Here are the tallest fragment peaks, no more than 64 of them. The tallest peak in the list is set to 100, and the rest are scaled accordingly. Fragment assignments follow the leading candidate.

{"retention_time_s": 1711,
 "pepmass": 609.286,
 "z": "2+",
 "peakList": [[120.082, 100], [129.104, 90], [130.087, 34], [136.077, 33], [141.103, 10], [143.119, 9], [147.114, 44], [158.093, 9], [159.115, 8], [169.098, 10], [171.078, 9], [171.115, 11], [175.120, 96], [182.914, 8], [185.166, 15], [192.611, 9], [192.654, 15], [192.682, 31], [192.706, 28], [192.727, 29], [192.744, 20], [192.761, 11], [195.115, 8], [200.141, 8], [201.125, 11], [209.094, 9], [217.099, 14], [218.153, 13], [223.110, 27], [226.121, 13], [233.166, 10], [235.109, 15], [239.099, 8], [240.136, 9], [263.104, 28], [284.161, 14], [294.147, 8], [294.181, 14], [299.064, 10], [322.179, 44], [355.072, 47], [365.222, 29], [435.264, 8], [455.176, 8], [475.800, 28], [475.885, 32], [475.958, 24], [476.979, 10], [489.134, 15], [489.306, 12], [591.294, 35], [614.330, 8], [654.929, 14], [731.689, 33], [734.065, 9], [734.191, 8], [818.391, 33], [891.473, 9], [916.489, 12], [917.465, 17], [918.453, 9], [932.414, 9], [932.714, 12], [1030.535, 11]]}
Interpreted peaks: no ion series assigned
Assignment: unidentified

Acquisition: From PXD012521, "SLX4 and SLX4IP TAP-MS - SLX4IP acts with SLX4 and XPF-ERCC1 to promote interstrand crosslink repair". The analysed material came from Homo sapiens. Sample details: strain: HEK293T; material: cells; treatment: mitomycin C; dose: 100 ng/ml; time: 24 h; extract: tandem affinity purification (streptavidin and S-protein beads). Proteins were subjected to digestion with trypsin. The mass spectrometer used was Q Exactive, with HCD as the fragmentation method.